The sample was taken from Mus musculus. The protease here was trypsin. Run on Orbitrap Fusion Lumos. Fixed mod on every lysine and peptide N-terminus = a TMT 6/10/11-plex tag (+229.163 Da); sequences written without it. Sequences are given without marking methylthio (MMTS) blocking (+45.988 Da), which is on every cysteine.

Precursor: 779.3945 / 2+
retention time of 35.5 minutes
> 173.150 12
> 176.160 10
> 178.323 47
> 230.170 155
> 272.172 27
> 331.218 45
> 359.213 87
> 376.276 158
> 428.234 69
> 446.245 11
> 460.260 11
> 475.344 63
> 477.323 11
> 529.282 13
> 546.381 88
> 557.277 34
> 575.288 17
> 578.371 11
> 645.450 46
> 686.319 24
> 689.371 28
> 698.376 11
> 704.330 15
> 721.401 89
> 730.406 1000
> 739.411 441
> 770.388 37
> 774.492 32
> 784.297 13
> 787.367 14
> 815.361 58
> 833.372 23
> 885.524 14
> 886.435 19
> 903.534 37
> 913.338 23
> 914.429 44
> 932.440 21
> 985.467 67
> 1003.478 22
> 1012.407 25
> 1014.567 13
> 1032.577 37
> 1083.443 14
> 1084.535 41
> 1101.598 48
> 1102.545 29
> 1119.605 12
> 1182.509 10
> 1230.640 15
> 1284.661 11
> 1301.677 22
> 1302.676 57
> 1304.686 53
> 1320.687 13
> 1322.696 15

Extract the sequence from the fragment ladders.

The neutral mass is 1556.774 Da for the 2+ precursor at m/z 779.3945.

y ions: C-terminus first, starting mass water plus a proton (19.018):
y1 376.276: +357.258 = K(+229.16)
y2 475.344: +99.068 = V
y3 546.381: +71.037 = A
y4 645.450: +99.069 = V
y5 774.492: +129.042 = E
y6 903.534: +129.042 = E
y7 1032.577: +129.043 = E
The gap from the last y ion to the whole peptide (MH+) is 525.20, which corresponds to maybe C(+45.99) + M(+15.99), after taking off the terminal +229.16; order not shown

We read the b series from the N-terminus, starting from a proton (1.007):
b1 359.213: +358.206 = E with the terminal +229.16
b(n) 784.297: +425.084 = a gap, not read here
b(n) 913.338: +129.041 = E
b(n) 1012.407: +99.069 = V
b(n) 1083.443: +71.036 = A
b(n) 1182.509: +99.066 = V
Taking water and the last b ion from MH+ leaves 357.26 = K(+229.16)

The complement of y 1032.577 lies 167.00 from b 359.213: S(+79.97)

Peptide matched to the spectrum: ES[+79.9663]EEEVAVK, computed mass 1556.774 Da.

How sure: near certain
Annotated peaks:
m/z 230.170: intact tag
m/z 331.218: a1
m/z 359.213: b1
m/z 376.276: y1
m/z 428.234: b2-98
m/z 475.344: y2
m/z 546.381: y3
m/z 557.277: b3-98
m/z 645.450: y4
m/z 686.319: b4-98
m/z 730.406: parent-98^2
m/z 770.388: parent-18^2
m/z 774.492: y5
m/z 784.297: b4
m/z 815.361: b5-98
m/z 885.524: y6-18
m/z 903.534: y6
m/z 913.338: b5
m/z 914.429: b6-98
m/z 985.467: b7-98
m/z 1012.407: b6
m/z 1014.567: y7-18
m/z 1032.577: y7
m/z 1083.443: b7
m/z 1084.535: b8-98
m/z 1101.598: y8-98
m/z 1182.509: b8